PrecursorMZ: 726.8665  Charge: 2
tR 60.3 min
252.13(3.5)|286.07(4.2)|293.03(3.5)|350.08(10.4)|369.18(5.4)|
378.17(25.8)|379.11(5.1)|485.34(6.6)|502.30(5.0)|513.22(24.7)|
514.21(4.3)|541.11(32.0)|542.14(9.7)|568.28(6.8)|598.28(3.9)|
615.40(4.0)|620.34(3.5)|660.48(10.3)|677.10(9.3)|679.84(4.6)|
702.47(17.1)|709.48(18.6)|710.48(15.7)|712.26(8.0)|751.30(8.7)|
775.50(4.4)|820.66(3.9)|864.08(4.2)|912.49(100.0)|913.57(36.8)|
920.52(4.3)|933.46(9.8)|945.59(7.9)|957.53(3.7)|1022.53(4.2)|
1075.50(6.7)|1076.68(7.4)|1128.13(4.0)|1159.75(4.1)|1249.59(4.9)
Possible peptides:
1. [Gln->pyro-Glu]-QEHYPLSLAQQR (0.99)
Chemical formula: C64H97N19O20
Mass error: +1.9 ppm
Bonds covered: 6 of 11
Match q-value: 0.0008
Protein: Surfactin synthase subunit 1 (srfAA, P27206)
Protein positions: 1059-1070
Protein's organism: Bacillus subtilis
Order not fixed by the main ion series: Q1-H3, P5-L6, Q10-R12
Matched peaks: 502.30 (y4+), 615.40 (y5+), 702.47 (y6+), 912.49 (y8+), 1075.50 (y9+), 378.17 (b3+), 541.11 (b4+), 751.30 (b6+), 1022.53 (b9+), 286.07 (y2-NH3+), 485.34 (y4-NH3+), 620.34 (b5-H2O+), 933.46 (b8-H2O+), 350.08 (a3+), 513.22 (a4+), 379.11 (b3+ 13C), 542.14 (b4+ 13C), 913.57 (y8+ 13C)

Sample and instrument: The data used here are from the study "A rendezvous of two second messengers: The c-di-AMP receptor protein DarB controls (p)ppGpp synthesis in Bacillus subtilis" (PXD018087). The biological source of the sample is Bacillus subtilis subsp. subtilis str. 168. Sample conditions: strain: 168; material: affinity pull-down eluate; extract: SDS-PAGE gel band, in-gel trypsin digest. Digest: trypsin. Dissociation method: CID. Fragment masses are of low resolution, good to about 0.5 m/z.